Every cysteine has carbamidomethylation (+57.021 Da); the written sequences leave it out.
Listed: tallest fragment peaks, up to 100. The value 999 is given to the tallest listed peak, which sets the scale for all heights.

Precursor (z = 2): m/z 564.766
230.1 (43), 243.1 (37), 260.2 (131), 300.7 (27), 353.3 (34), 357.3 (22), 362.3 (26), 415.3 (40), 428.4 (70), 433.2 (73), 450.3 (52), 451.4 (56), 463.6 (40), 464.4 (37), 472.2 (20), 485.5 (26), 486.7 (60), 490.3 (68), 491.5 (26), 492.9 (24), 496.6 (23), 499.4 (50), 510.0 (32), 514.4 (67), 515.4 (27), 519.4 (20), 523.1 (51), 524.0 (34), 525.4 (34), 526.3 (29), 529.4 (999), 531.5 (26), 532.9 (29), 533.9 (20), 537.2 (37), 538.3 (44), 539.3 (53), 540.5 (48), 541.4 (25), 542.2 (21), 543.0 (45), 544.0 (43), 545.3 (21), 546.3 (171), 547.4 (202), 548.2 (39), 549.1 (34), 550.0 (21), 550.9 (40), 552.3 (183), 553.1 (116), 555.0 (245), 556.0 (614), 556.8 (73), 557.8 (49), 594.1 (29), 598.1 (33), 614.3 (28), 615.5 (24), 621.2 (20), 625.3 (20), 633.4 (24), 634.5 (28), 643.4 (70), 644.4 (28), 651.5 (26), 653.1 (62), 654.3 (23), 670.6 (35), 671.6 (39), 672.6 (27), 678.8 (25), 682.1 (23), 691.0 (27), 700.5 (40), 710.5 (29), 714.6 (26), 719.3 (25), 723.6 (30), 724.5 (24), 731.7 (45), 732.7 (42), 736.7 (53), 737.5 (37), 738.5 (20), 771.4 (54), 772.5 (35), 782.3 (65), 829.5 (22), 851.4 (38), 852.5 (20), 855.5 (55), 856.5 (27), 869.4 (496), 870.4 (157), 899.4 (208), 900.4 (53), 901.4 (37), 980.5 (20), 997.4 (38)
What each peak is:
260.2 y2 or b2
556.0 precursor-H2O 2+
782.3 y6
869.4 y7
870.4 y7 isotope
997.4 y8
Matches:
  MQSEYTELK, probability 0.99
Mods: none | Measured neutral mass: 1127.517 Da | Order not shown by the fragments: E4-K9

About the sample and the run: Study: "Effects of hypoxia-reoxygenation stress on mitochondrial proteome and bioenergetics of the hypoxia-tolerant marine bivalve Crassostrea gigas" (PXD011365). The sample is from Magallana gigas. Sample conditions: material: gill mitochondria; extract: phosphoprotein-enriched mitochondrial proteins. Digest: trypsin. Fragment m/z values are accurate only to about 0.5.